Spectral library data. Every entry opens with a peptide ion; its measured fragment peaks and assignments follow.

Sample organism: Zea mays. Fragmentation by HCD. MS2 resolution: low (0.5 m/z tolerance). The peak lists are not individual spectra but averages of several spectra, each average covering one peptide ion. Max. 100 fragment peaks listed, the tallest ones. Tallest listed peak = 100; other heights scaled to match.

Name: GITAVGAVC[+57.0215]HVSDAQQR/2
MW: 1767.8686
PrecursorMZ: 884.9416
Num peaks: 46
157.06 9 y1-18
185.10 14
207.09 6
272.06 46 b3
298.12 26
325.13 70 b4-18
326.17 16
373.08 11
382.09 12
396.18 9
402.11 6
432.13 7
440.11 10
450.11 33
499.22 11 b6
502.19 51 y4
503.23 14 y4 13C
525.21 13
570.27 15 b7
582.29 5
625.33 6 b13-18^2
669.37 9 b8
684.28 8
704.29 63 y6
714.01 37 y13^2
803.38 38 y7
849.49 5
867.42 36
868.38 28
940.38 45 y8
941.40 21 y8 13C
967.44 7
1083.39 12 y9-17
1100.41 86 y9
1101.38 42 y9 13C
1199.51 41 y10
1200.51 21 y10 13C
1201.42 6
1267.67 6 b13
1268.65 7
1270.64 23 y11
1327.57 100 y12
1328.56 65 y12 13C
1329.51 15
1409.61 5 y13-17
1426.70 31 y13
Assignment confidence: 0.99

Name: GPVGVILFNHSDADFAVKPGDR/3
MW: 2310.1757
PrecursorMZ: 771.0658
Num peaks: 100
129.19 66
136.00 39
137.17 14
147.13 12
155.07 53 b2
157.12 11
159.14 17
169.17 23
175.15 45 y1
185.17 12
187.20 10
197.19 10
204.15 13
212.22 10
226.19 19 a3
233.17 18
235.14 12
236.23 12 b3-18
254.17 23 b3
261.15 20
270.31 16
283.30 14 a4
285.19 18
299.23 10
306.15 18
308.22 10
311.20 21 b4
332.22 24
353.33 10
365.29 11
382.30 37 a5
383.32 14
410.32 26 b5
427.25 16 y4-17
444.33 100 y4
445.36 38 y4 13C
446.27 11
478.44 10
495.45 11 a6
523.47 15 b6
538.50 10 y10^2
561.36 10 b11^2
572.39 54 y5
573.44 13 y5 13C
589.37 10
634.94 16
643.70 27
644.46 17
671.48 22 y6
672.43 11 y6 13C
699.08 13
708.10 32 y13^2
715.52 12
725.51 19 y7-17
738.77 13
739.66 21
742.55 36 y7
743.50 18 y7 13C
744.48 16
762.23 10
765.20 26
776.51 13 b15-18^2
828.60 13
829.64 14
830.71 11
838.67 49 y15^2
839.53 11
885.76 15
886.66 17
889.61 41 y8
890.67 16 y8 13C
894.97 33 y16^2
895.69 39
942.78 14
951.78 67 y17^2
952.58 18
978.79 26
1000.77 19
1001.71 23
1004.61 13 y9
1013.88 27
1014.75 20
1020.90 15
1021.75 10
1029.76 60 y19^2
1030.65 19
1075.62 21 y10
1076.63 10 y10 13C
1079.42 18 y20^2
1082.60 13
1120.63 11
1164.64 11
1190.71 20 y11
1277.72 34 y12
1278.72 20 y12 13C
1285.73 19
1286.72 38
1287.73 26
1288.69 15
1414.77 13 y13
Assignment confidence: 0.99